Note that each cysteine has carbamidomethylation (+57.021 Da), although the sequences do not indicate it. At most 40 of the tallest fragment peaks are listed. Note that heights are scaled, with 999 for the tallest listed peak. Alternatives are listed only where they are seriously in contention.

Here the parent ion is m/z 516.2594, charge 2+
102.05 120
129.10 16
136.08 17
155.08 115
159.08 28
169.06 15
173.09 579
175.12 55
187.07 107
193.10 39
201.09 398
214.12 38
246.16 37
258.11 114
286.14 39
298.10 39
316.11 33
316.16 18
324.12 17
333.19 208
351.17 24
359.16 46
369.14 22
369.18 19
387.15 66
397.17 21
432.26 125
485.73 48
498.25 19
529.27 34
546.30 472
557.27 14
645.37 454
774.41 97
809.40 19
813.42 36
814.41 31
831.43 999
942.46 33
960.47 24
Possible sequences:
* AEGEVNVSAR (confidence 99%)
Theoretical neutral mass: 1030.5043 Da
Share of listed intensity explained: 92%
Order not fixed by the main ion series: none
Peak identities:
102.05 → imm E
159.08 → int SA
169.06 → int EG-H2O
173.09 → a2
175.12 → y1
187.07 → int EG
201.09 → b2
214.12 → int VN
246.16 → y2
258.11 → b3
286.14 → int GEV
298.10 → int EGE-H2O
316.11 → int EGE
316.16 → y3-NH3
333.19 → y3
359.16 → a4
369.14 → b4-H2O
387.15 → b4
432.26 → y4
529.27 → y5-NH3
546.30 → y5
645.37 → y6
774.41 → y7
813.42 → y8-H2O
814.41 → y8-NH3
831.43 → y8
942.46 → y9-H2O
960.47 → y9

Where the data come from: Sampled organism(s): Prevotella intermedia ATCC 25611 = DSM 20706. Experimental condition: strain: ATCC 25611. Protein digestion was performed with trypsin. The data come from Orbitrap Fusion Lumos.